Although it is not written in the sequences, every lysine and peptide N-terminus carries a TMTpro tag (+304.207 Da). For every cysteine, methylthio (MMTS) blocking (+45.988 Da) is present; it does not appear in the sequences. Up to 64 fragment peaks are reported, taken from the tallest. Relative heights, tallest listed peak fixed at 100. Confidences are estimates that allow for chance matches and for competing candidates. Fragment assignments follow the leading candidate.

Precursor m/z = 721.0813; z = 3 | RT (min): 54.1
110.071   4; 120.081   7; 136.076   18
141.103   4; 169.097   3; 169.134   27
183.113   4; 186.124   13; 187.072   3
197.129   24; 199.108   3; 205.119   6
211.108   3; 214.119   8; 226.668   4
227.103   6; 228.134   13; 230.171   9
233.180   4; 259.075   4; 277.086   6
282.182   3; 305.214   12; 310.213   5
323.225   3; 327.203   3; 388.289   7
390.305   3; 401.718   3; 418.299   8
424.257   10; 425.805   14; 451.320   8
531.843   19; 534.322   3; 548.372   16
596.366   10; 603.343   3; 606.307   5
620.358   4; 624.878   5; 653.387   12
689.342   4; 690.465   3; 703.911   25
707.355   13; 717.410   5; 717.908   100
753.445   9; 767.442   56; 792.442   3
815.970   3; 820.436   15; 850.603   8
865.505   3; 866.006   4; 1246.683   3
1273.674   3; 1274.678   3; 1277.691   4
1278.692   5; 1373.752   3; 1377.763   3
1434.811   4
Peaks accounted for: 205.119 is y2, 418.299 is b1, 850.603 is b2, 425.805 is b2++, 531.843 is b4++, 596.366 is b5++, 624.878 is b6++, 653.387 is b7++, 1434.811 is b8, 717.908 is b8++, 767.442 is b9++, 815.970 is b10++, 865.505 is b11++, 390.305 is a1, 169.134 is int. VP-CO, 186.124 is int. NV-CO, 187.072 is int. EG, 197.129 is int. VP, 214.119 is int. NV, 228.134 is int. LN, 310.213 is int. PVL, 327.203 is int. VLN, 424.257 is int. PVLN, 305.214 is intact tag, 866.006 is b11++ isotope
Assignment: LKPDEGGEVPVLNVS
Assignment confidence: confident, 99%
Molecular formula: C84[13C]14H163N19[15N]4O30
Theoretical neutral mass: 2160.2287 Da
Mass error: -3.1 ppm
Matched intensity: 61%
Cleavages seen: 11 of 14
Protein's organism: Homo sapiens
Precursor neutral mass: 2160.222 Da
Specificity: one end was not made by the enzyme
Residues the ladder does not order: P3-D4, L12-N13, V14-S15

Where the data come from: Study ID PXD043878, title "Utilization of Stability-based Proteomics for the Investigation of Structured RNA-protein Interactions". The sample was sourced from Homo sapiens. Conditions of this sample: strain: LNCaP; material: nuclear lysate. Proteins were cut into peptides with trypsin. The instrument in this experiment was Orbitrap Exploris 480; ions were fragmented by HCD.